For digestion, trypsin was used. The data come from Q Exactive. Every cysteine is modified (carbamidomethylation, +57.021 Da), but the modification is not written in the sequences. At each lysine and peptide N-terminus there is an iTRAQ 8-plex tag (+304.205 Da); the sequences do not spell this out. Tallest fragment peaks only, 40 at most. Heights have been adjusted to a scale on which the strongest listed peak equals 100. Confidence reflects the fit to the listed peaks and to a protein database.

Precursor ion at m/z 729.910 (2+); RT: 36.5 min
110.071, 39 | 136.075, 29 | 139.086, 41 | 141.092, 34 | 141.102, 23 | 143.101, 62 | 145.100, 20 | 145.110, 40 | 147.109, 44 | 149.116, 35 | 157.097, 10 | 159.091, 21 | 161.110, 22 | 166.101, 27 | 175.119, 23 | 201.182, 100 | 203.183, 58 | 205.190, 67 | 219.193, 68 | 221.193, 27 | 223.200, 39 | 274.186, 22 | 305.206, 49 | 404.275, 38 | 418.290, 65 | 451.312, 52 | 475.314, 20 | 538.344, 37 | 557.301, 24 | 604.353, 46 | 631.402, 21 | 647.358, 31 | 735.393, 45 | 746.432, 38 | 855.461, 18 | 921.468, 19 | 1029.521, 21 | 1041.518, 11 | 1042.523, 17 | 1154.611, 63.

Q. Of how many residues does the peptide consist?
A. Peptide length = 7 residues.

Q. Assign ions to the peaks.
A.
ion	m/z
y1 +K	451.312
y2 +S	538.344
y4 +MW	855.461
y6 +GE	1041.518
b1 +L	418.290
b2 +G	475.314
b3 +E	604.353
b4 +M	735.393
b5 +W	921.468
Imm-W	159.091
intact tag	305.206

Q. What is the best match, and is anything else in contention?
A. LGEMWSK
Assignment confidence: 90%

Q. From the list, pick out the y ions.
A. y1, y2, y4 and y6.

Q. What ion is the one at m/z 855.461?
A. The signal at m/z 855.461 corresponds to y4, namely the last 4 residues (MWSK), charge 1+.